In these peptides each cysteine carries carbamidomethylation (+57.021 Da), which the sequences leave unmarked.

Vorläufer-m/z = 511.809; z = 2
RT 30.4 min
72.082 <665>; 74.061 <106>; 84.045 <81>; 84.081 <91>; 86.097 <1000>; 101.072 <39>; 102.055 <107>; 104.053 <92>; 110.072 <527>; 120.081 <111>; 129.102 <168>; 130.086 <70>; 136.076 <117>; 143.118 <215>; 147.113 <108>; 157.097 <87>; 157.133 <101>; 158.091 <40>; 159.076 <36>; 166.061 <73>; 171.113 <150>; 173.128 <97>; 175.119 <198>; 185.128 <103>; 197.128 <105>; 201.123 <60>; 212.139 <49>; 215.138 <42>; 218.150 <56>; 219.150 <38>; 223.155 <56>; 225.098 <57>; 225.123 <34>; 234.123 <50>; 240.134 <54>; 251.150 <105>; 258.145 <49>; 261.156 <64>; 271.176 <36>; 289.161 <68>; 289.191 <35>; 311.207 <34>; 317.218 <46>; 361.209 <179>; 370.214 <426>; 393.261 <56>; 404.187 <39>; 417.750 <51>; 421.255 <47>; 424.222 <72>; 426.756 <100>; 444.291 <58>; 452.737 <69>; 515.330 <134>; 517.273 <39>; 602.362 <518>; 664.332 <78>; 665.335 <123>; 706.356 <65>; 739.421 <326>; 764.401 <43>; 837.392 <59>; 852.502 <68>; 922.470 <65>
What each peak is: 175.119 y1 +R, 444.291 y4 +GVL, 515.330 y5 +A, 602.362 y6 +S, 739.421 y7 +H, 370.214 y7 2+, 852.502 y8 +I, 426.756 y8 2+, 171.113 b2 +GI, 421.255 b4 +IH, 158.091 y1-NH3, 271.176 y2-NH3, 361.209 y7-H2O 2+, 417.750 y8-H2O 2+, 143.118 a2, 393.261 a4, 129.102 int GV-CO, 157.097 int GV, 159.076 int SA, 223.155 int IH-CO, 225.098 int HS, 251.150 int IH, 72.082 Imm-V, 86.097 Imm-L/I, 110.072 Imm-H
What it could be: {"GIIHSAGVLR": "high, 99%"}
Mods: none; Molecular formula: C45H79N15O12; Share of listed intensity explained: 66%; From protein: Polyketide synthase type I (MXAN_4298, Q1D4F0); Species: Myxococcus xanthus; Neutral mass: 1021.603 Da

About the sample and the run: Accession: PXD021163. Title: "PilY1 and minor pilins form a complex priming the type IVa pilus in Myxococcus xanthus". Sample origin: Myxococcus xanthus DK 1622. Sample conditions: strain: DK1622 derivative. The digestion used trypsin. The instrument used was Q Exactive.